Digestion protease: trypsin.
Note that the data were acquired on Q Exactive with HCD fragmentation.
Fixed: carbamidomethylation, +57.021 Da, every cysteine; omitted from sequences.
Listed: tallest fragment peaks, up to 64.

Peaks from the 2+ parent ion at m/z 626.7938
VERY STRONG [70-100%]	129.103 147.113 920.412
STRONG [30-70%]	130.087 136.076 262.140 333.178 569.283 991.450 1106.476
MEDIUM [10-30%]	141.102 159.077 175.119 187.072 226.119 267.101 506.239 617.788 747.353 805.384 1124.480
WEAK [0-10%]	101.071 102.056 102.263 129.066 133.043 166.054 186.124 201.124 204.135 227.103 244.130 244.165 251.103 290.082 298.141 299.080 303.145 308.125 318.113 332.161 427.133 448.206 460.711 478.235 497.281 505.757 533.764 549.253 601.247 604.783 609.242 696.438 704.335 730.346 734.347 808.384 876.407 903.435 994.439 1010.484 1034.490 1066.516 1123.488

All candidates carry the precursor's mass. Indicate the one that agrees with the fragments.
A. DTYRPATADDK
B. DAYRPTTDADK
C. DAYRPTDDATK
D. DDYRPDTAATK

Choice B (DAYRPTTDADK). Totals of matched b and y ions: 10 for A, 17 for B, 11 for C and 3 for D.

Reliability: very high
Explained peaks: 129.103 (y(1)-H2O+) | 130.087 (y(1)-NH3+) | 136.076 (Imm-Y) | 147.113 (y(1)+) | 159.077 (a(2)+) | 187.072 (b(2)+) | 244.130 (y(2)-H2O+) | 262.140 (y(2)+) | 333.178 (y(3)+) | 448.206 (y(4)+) | 460.711 (b(8)++) | 506.239 (b(4)+) | 533.764 (y(9)++) | 549.253 (y(5)+) | 569.283 (y(10)++) | 601.247 (int PTTDAD) | 617.788 (prec-H2O++) | 704.335 (b(6)+) | 747.353 (y(7)+) | 805.384 (b(7)+) | 920.412 (b(8)+) | 991.450 (b(9)+) | 1066.516 (y(9)+) | 1106.476 (b(10)+)